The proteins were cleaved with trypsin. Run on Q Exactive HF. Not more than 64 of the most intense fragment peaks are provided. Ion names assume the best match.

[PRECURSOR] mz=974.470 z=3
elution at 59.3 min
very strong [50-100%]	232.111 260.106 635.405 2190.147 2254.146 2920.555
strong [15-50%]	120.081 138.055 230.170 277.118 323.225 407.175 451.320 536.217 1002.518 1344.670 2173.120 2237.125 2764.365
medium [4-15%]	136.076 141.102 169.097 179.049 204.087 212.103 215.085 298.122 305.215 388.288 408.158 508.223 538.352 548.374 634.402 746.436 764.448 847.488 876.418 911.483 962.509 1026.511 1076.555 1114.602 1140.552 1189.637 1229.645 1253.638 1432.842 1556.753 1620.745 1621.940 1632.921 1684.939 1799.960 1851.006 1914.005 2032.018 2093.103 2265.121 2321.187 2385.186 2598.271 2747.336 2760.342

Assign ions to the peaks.
- y1, 451.320
- y2, 538.352
- y3, 635.405
- y4, 764.448
- y5, 911.483
- y6, 1026.511
- y7, 1140.552
- y8, 1253.638
- b2, 260.106
- b3, 407.175
- b4, 536.217
- y4-H2O, 746.436
- y5-CH4SO, 847.488
- y6-CH4SO, 962.509
- y7-CH4SO, 1076.555
- y8-CH4SO, 1189.637
- y9-CH4SO, 1621.940
- y11-CH4SO, 1851.006
- y14-H2O, 2237.125
- a2, 232.111
- a4, 508.223
- int. PN, 212.103
- int. FE, 277.118
- int. FEM, 408.158
- int. PNENDK[+304.2071], 1002.518
- imm(F), 120.081
- cleaved tag, 305.215

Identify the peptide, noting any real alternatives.
#1 C[+57.0215]VFEMPNENDK[+304.2071]LNDM[+15.9949]EPSK[+304.2071] (prob. 99%)

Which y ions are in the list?
y1, y2, y3, y4, y5, y6, y7 and y8.